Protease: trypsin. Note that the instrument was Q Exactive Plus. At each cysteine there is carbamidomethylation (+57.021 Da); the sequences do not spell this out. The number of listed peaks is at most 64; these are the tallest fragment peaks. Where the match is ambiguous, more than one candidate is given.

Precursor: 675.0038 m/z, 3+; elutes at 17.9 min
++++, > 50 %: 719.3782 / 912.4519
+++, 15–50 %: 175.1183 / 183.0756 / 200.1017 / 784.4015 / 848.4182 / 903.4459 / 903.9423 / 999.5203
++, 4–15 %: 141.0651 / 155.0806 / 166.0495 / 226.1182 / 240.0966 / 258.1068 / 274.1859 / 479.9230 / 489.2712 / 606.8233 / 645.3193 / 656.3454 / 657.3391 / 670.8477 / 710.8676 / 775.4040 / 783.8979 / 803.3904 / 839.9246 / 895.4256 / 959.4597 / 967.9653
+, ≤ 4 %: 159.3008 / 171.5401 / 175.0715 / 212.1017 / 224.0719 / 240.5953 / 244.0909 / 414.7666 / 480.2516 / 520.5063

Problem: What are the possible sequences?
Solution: AQQEEPQGRPVANENLSR (99%)

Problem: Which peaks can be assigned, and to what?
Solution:
| m/z | ion |
|---|---|
| 175.1183 | y1 |
| 183.0756 | b2-NH3 |
| 200.1017 | b2 |
| 226.1182 | PQ internal |
| 240.0966 | QE-H2O internal |
| 244.0909 | NE internal |
| 258.1068 | QE internal |
| 489.2712 | y4 |
| 606.8233 | y11²⁺ |
| 670.8477 | y12²⁺ |
| 710.8676 | y13-NH3²⁺ |
| 719.3782 | y13²⁺ |
| 783.8979 | y14²⁺ |
| 803.3904 | y7 |
| 848.4182 | y15²⁺ |
| 903.4459 | y16-H2O²⁺ |
| 903.9423 | y16-NH3²⁺ |
| 912.4519 | y16²⁺ |
| 967.9653 | y17-NH3²⁺ |
| 999.5203 | y9 |

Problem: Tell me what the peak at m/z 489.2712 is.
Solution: m/z 489.2712 = y4; the last 4 residues (NLSR), charge 1+.